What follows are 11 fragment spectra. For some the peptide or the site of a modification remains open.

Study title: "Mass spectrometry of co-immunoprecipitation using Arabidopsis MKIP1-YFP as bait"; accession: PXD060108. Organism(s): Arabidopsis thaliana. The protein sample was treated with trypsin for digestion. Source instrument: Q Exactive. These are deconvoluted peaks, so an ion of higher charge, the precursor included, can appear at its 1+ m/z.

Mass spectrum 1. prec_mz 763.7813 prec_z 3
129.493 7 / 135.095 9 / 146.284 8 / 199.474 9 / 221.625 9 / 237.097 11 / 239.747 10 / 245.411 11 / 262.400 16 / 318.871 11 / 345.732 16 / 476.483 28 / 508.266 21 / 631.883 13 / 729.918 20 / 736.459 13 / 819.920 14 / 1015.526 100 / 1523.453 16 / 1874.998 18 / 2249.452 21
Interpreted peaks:
| m/z | ion |
|---|---|
| 1015.526 | y9 |
| 508.266 | y9^2 |
| 736.459 | b7 |
Sequence: VLPVIVDVIVNLPDETEAILK - 60% / other - 40%

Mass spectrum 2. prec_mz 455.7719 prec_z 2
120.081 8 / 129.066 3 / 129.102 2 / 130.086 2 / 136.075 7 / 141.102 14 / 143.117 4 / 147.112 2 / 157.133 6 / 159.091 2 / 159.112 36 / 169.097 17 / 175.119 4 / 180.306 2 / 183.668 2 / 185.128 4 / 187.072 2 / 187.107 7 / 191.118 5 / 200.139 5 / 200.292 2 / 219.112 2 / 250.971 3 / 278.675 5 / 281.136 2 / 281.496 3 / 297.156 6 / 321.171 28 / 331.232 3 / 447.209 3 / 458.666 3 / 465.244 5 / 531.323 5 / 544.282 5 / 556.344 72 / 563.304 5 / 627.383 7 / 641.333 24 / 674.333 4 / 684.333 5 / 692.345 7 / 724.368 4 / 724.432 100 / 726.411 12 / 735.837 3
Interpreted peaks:
| m/z | ion |
|---|---|
| 147.112 | y1 |
| 331.232 | y3 |
| 556.344 | y5 |
| 278.675 | y5^2 |
| 627.383 | y6 |
| 724.432 | y7 |
| 187.107 | b2 |
| 129.102 | y1-H2O |
| 130.086 | y1-NH3 |
| 169.097 | b2-H2O |
| 159.112 | a2 |
| 157.133 | internal-AI-CO |
| 185.128 | internal-AI |
| 297.156 | internal-APQ |
| 465.244 | internal-PAPQA |
Sequence: SVPAPQAIK - 99%

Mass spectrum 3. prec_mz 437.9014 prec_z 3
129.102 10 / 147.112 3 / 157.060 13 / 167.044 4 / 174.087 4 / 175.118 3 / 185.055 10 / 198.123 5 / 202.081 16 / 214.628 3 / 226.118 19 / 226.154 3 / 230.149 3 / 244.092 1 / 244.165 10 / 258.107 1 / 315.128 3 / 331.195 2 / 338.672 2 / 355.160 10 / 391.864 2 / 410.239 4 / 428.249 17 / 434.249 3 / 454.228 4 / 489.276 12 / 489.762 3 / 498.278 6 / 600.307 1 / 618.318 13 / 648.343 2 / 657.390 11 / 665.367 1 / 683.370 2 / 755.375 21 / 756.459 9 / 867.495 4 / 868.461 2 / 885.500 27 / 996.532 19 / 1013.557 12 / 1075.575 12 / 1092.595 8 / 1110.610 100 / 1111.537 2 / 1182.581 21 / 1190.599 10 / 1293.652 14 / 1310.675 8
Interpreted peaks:
| m/z | ion |
|---|---|
| 147.112 | y1 |
| 244.165 | y2 |
| 331.195 | y3 |
| 428.249 | y4 |
| 214.628 | y4^2 |
| 657.390 | y6 |
| 756.459 | y7 |
| 885.500 | y8 |
| 1013.557 | y9 |
| 1110.610 | y10 |
| 202.081 | b2 |
| 129.102 | y1-H2O |
| 226.154 | y2-H2O |
| 410.239 | y4-H2O |
| 867.495 | y8-H2O |
| 434.249 | y8-H2O^2 |
| 996.532 | y9-NH3 |
| 498.278 | y9-H2O^2 |
| 1092.595 | y10-H2O |
| 185.055 | b2-NH3 |
| 174.087 | a2 |
| 198.123 | internal-PQ-CO |
| 226.118 | internal-PQ |
| 230.149 | internal-TK |
| 258.107 | internal-QE |
| 355.160 | internal-PQE |
| 454.228 | internal-PQEV |
| 683.370 | internal-PQEVTK |
Sequence: SNPQEVTKPSPK - 99%

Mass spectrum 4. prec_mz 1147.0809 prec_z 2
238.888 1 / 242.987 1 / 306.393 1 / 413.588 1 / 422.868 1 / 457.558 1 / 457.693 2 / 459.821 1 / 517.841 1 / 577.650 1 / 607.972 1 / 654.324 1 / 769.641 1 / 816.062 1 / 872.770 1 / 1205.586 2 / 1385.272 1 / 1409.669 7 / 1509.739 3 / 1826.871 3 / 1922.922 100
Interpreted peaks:
| m/z | ion |
|---|---|
| 1205.586 | y11 |
| 1409.669 | y13 |
| 1922.922 | y18 |
Sequence: LIGSPPGYVGFEEGGMLTEAIR - 60% / other - 40%

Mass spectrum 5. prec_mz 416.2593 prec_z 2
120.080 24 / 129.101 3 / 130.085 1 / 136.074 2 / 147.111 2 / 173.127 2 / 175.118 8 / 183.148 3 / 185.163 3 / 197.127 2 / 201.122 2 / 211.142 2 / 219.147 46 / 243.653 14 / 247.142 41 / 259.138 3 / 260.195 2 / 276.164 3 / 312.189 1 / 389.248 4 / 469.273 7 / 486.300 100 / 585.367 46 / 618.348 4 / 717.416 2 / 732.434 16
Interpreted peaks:
| m/z | ion |
|---|---|
| 175.118 | y1 |
| 276.164 | y2 |
| 389.248 | y3 |
| 486.300 | y4 |
| 243.653 | y4^2 |
| 585.367 | y5 |
| 732.434 | y6 |
| 247.142 | b2 |
| 259.138 | y2-NH3 |
| 469.273 | y4-NH3 |
| 219.147 | a2 |
| 183.148 | internal-PL-CO |
| 197.127 | internal-VP |
| 211.142 | internal-PL |
| 312.189 | internal-PLT |
| 120.080 | F immonium |
Sequence: VFVPLTR - 90% / VFVPITR - 10%

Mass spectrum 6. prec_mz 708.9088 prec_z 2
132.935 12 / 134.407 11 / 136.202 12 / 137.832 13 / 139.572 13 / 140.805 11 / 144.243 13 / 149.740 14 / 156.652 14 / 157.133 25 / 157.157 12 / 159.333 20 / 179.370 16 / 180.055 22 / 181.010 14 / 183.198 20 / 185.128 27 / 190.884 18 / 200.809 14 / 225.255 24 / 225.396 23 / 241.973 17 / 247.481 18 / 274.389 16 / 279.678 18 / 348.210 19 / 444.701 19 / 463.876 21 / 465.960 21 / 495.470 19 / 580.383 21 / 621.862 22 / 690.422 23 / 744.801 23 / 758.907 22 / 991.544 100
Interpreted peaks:
| m/z | ion |
|---|---|
| 690.422 | y6 |
| 991.544 | y9 |
| 185.128 | b2 |
| 157.133 | a2 |
Sequence: ALLQSDVSFPLVK - 90%

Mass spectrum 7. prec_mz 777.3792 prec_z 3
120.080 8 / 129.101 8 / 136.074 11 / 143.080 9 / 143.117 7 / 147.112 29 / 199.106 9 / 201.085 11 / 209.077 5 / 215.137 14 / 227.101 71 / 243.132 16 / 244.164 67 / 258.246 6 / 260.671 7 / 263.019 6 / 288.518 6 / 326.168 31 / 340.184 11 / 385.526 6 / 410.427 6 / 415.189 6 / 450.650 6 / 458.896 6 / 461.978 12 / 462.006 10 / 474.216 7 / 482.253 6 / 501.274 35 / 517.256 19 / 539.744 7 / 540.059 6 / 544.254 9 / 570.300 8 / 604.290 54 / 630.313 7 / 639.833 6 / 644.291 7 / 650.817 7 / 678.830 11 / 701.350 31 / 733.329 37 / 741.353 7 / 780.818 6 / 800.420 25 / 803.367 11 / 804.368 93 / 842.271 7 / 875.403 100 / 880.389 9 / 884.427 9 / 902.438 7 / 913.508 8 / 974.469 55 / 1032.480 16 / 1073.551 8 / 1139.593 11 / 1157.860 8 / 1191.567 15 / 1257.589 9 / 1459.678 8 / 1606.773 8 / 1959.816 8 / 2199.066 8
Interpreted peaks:
| m/z | ion |
|---|---|
| 147.112 | y1 |
| 244.164 | y2 |
| 517.256 | y5 |
| 604.290 | y6 |
| 733.329 | y7 |
| 804.368 | y8 |
| 875.403 | y9 |
| 974.469 | y10 |
| 243.132 | b2 |
| 544.254 | b5 |
| 803.367 | b8 |
| 902.438 | b9 |
| 129.101 | y1-H2O |
| 884.427 | b9-H2O |
| 215.137 | a2 |
| 143.080 | internal-AA |
| 199.106 | internal-EP-CO |
| 201.085 | internal-AE |
| 227.101 | internal-EP |
| 326.168 | internal-VEP |
Sequence: LESVDTSAVEPEVVAAESGSEPK - 99%

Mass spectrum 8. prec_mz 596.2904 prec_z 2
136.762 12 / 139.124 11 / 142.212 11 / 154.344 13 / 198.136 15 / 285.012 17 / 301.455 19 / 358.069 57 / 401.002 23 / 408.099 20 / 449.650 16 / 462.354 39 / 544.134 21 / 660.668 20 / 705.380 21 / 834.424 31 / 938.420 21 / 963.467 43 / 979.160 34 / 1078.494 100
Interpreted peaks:
| m/z | ion |
|---|---|
| 705.380 | y6 |
| 834.424 | y7 |
| 963.467 | y8 |
| 1078.494 | y9 |
Sequence: LDEEEQTVTK - 90%

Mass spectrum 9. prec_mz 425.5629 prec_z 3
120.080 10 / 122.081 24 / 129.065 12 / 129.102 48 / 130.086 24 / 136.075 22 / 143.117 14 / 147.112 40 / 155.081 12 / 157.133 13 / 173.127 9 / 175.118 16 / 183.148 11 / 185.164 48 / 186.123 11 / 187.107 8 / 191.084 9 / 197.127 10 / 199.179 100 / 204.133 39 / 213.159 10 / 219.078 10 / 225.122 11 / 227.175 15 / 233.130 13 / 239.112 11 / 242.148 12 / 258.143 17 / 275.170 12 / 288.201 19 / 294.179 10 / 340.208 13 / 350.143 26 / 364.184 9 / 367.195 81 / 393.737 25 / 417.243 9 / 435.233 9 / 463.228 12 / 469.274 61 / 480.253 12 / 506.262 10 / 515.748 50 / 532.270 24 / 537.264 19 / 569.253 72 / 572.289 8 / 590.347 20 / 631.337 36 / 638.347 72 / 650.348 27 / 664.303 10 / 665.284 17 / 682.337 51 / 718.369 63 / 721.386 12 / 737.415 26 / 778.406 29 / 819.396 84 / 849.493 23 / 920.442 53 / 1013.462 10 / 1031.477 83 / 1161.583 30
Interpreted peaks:
| m/z | ion |
|---|---|
| 147.112 | y1 |
| 204.133 | y2 |
| 367.195 | y3 |
| 569.253 | y5 |
| 682.337 | y6 |
| 819.396 | y7 |
| 920.442 | y8 |
| 1161.583 | y10 |
| 227.175 | b2 |
| 129.102 | y1-H2O |
| 130.086 | y1-NH3 |
| 186.123 | y2-H2O |
| 187.107 | y2-NH3 |
| 1031.477 | y9-NH3 |
| 515.748 | y9-H2O^2 |
| 572.289 | y10-H2O^2 |
| 199.179 | a2 |
| 239.112 | internal-TH |
| 242.148 | internal-IQ |
| 480.253 | internal-IQTH |
| 136.075 | Y immonium |
Sequence: LIQTHISDYGK - 99%

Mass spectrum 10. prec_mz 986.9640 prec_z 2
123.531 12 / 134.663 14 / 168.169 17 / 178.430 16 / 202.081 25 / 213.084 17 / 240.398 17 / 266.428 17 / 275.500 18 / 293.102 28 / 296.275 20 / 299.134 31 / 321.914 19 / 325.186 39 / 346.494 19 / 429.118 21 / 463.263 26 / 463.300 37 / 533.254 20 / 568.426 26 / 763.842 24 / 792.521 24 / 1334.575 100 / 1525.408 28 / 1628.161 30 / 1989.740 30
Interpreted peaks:
| m/z | ion |
|---|---|
| 533.254 | y5 |
| 1334.575 | y13 |
| 202.081 | b2 |
| 299.134 | b3 |
| 325.186 | internal-NPI |
Sequence: SNPINIDNNASSNVDAEAK - 60% / other - 40%

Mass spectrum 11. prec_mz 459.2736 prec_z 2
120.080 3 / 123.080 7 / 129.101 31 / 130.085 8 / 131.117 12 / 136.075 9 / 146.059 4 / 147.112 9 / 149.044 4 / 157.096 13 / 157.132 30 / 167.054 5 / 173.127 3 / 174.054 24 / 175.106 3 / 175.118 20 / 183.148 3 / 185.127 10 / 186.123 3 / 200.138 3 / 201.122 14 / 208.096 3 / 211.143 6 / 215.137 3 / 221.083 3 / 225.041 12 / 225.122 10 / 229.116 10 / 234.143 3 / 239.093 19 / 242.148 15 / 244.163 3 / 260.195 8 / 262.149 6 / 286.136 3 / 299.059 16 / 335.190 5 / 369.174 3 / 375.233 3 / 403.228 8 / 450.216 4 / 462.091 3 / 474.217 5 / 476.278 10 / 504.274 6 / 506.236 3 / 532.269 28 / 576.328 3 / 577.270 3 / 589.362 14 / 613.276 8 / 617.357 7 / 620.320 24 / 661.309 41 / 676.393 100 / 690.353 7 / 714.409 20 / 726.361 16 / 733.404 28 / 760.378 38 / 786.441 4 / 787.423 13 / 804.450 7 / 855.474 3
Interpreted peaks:
| m/z | ion |
|---|---|
| 175.118 | y1 |
| 262.149 | y2 |
| 375.233 | y3 |
| 476.278 | y4 |
| 589.362 | y5 |
| 676.393 | y6 |
| 804.450 | y7 |
| 242.148 | b2 |
| 786.441 | y7-H2O |
| 787.423 | y7-NH3 |
| 225.122 | b2-NH3 |
Sequence: LQSLTLSR - 99%